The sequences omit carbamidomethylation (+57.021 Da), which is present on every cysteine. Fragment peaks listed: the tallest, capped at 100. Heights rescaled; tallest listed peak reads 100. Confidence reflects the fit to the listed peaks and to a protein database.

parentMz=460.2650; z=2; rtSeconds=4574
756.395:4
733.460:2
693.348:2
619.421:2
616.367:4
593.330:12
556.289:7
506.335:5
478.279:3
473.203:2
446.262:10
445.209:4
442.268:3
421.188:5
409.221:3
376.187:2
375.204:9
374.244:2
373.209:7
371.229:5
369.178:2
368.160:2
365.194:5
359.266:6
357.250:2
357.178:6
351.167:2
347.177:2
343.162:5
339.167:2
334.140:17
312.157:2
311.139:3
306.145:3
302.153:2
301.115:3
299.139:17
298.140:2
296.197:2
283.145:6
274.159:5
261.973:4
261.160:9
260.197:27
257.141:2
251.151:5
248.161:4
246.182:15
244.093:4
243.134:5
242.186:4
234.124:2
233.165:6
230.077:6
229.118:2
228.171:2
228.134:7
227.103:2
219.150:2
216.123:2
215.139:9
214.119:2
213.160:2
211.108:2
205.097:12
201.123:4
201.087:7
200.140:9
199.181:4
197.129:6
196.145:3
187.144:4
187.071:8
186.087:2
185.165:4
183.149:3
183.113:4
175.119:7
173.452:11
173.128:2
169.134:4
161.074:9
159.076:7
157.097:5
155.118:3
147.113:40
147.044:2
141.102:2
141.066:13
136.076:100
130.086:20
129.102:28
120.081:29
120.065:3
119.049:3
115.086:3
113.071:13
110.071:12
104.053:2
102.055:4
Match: AN(+0.98)NLFIVK
Estimated confidence: high
Competing matches: none
PTMs: deamidation on N2 | Mass error: -2.2 ppm | Intensity explained: 27% | Protein: Ethanolamine ammonia-lyase small subunit (eutC, Q8RH35) | Position in protein: 118-125 | Species: Fusobacterium nucleatum | Observed mass: 918.515 Da
Interpreted peaks: 147.113 y1, 120.081 immonium F, 129.102 y1-18, 130.086 y1-17, 246.182 y2, 375.204 int NLF, 187.071 b2, 159.076 a2, 359.266 y3, 506.335 y4, 343.162 int N(+0.98)NL, 756.395 b7-17, 301.115 b3, 228.171 y2-18, 733.460 y6, 374.244 int LFI, 619.421 y5

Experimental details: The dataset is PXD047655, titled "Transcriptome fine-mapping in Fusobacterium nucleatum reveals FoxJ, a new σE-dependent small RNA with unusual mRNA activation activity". organism=Fusobacterium nucleatum subsp. nucleatum ATCC 23726. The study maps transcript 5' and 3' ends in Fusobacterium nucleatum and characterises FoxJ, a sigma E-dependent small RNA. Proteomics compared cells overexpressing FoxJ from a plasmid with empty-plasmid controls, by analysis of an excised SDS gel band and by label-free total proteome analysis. Conditions of this sample: strain: ATCC 23726; material: cells; genome: NZ_CP028109.1. The enzyme used for digestion was trypsin. The peptide ions were fragmented by HCD; the mass spectrometer was Orbitrap Fusion.